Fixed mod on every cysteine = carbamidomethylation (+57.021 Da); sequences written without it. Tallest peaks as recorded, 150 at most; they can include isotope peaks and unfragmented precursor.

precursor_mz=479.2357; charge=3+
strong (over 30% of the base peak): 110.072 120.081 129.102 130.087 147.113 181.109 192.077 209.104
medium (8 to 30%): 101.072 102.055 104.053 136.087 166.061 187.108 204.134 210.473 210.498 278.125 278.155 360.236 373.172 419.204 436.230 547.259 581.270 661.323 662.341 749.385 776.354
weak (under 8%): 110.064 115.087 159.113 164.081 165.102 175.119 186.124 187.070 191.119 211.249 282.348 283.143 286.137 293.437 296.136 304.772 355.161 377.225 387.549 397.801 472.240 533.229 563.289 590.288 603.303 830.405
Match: RFDQLDAN[+0.9840]RDGK
Match confidence: 95%
Mods: deamidation on N8 | Monoisotopic mass: 1434.6852 Da | Error: +0.1 ppm | Explained intensity: 37% | Bonds covered: 7 of 11 | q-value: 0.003 | Protein match: Ca2+ sensor (EF-Hand superfamily) (H16_A3531, Q0K5Y1) | Organism: Cupriavidus necator | Precursor neutral mass: 1434.685 Da | Residues whose order the peaks leave open: R1-D3, N8-D10
What each peak is: immonium Q at 101.072; immonium F at 120.081; y1-H2O at 129.102; y1-NH3 at 130.087; y1 at 147.113; y2-H2O at 186.124; y2-NH3 at 187.108; y2 at 204.134; b3 at 419.204; b4 at 547.259; y5 at 590.288; y6 at 661.323; y7 at 776.354

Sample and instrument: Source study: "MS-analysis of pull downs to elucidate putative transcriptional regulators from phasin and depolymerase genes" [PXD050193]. The biological material was derived from Cupriavidus necator H16. Sample conditions: strain: Re2058/pCB113 (derived from H16); material: promoter pull-down eluate from crude protein extract; medium: mineral salts medium with canola oil and urea; treatment: promoter DNA pull-down. Enzyme: trypsin. Data were collected on Q Exactive HF. Multiply charged fragments may be listed at their singly charged m/z, since the data were charge-deconvoluted.